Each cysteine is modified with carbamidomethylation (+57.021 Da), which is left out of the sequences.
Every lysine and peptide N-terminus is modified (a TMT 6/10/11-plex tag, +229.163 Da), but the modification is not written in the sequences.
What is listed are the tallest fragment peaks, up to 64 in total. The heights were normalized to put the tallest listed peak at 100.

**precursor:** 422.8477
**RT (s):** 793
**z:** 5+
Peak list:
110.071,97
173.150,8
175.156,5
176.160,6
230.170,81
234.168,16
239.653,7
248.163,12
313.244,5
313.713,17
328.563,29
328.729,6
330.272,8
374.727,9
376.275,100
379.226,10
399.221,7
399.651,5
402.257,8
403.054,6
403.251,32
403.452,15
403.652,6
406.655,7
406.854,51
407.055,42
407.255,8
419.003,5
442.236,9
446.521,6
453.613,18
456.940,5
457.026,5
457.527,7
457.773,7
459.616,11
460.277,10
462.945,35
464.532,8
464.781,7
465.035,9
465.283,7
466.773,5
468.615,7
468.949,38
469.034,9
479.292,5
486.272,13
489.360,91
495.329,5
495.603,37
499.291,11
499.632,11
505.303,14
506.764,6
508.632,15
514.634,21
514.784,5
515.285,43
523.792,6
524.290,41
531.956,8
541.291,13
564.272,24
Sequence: S[Phospho]KEEDKHLK
Est. probability: 0.99
Formula: C79[13C]16H161N18[15N]4O28P
Theoretical neutral mass: 2109.2006 Da
Mass error: +0.7 ppm
Bonds covered: 6 of 8
Source protein: Osteopontin (SPP1, P10451)
Residues the ladder does not order: S1-E3
Ion assignments:
ion	m/z
y1 +K	376.28
y2 +L	489.36
y3++ +H	313.71
y4+++ +K	328.56
b3++ +S[Phospho]KE	442.24
b4++ +E	506.76
b5++ +D	564.27
b6+++ +K	495.60
b7+++ +H	541.29
b2-H3PO4++	328.73
b4-H3PO4++	457.77
b5-H3PO4++	515.29
precursor-H3PO4^5	403.25
immonium H	110.07
intact tag	230.17
precursor-H3PO4^5 13C	403.45
precursor-H3PO4^5 13C2	403.65

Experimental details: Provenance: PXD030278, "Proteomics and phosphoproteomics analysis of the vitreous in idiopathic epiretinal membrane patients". The sample was taken from Homo sapiens. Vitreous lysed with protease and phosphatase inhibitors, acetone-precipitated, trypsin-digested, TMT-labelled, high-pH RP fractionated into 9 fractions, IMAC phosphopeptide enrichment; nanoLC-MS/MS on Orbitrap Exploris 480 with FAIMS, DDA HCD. Recorded for this sample: material: vitreous humor. The protease here was trypsin. Setup: Orbitrap Exploris 480, HCD.